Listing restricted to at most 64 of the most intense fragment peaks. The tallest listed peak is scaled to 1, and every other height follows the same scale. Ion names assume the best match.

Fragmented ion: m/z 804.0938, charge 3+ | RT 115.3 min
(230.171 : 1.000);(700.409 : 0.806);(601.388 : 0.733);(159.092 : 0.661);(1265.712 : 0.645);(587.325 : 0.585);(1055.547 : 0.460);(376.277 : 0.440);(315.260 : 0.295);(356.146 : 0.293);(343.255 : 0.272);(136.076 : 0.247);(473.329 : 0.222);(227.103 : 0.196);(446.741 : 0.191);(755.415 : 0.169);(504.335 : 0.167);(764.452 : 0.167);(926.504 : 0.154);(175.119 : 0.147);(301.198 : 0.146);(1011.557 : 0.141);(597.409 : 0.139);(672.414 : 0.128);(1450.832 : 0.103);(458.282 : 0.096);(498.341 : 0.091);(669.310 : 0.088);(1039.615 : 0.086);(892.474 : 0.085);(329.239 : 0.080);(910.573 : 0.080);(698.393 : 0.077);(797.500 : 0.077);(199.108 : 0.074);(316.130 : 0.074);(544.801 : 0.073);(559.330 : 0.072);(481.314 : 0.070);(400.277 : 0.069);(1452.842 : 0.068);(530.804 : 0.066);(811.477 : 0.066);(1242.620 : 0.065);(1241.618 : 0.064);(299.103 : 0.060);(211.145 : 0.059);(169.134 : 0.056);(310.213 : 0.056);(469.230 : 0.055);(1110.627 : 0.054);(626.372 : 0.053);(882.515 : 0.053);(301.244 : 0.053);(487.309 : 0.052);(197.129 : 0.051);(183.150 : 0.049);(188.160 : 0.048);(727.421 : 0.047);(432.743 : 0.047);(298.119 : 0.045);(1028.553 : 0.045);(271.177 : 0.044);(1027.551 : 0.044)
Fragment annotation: 376.277 -> y1; 504.335 -> y2; 601.388 -> y3; 301.198 -> y3++; 764.452 -> y4; 329.239 -> b1; 458.282 -> b2; 587.325 -> b3; 700.409 -> b4; 926.504 -> b6; 1055.547 -> b7; 1241.618 -> b8; 487.309 -> y2-NH3; 301.244 -> a1; 559.330 -> a3; 672.414 -> a4; 1027.551 -> a7; 183.150 -> internal IP-CO; 199.108 -> internal PE-CO; 211.145 -> internal IP; 227.103 -> internal PE; 298.119 -> internal EW-H2O; 316.130 -> internal EW; 356.146 -> internal PEE; 469.230 -> internal EEIP; 136.076 -> immonium Y; 159.092 -> immonium W; 230.171 -> tag ion; 1028.553 -> a7 iso1; 1242.620 -> b8 iso1
Shortlist:
- (+229.16)-VEEIPEEWELYYPQK(+229.16)	99%
Elemental formula: C108[13C]8H170N20[15N]2O33; Calculated mass: 2409.2510 Da; Precursor error: +3.6 ppm; Intensity explained: 65%; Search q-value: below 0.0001; From protein: Evolutionarily conserved signaling intermediate in Toll pathway, mitochondrial (Ecsit, Q9QZH6); Protein's organism: Mus musculus; Measured neutral mass: 2409.260 Da; Order not shown by the fragments: P5-E6, E9-Y11

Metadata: The biological material was derived from Mus musculus. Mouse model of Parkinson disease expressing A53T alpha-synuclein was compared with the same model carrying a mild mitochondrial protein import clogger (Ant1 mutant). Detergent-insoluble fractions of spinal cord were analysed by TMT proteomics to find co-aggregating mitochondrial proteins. Recorded for this sample: material: spinal cord, Triton X-100 insoluble fraction; extract: 0.5% Triton X-100 insoluble fraction. Digestion was done with trypsin. The instrument used was Orbitrap Fusion Lumos.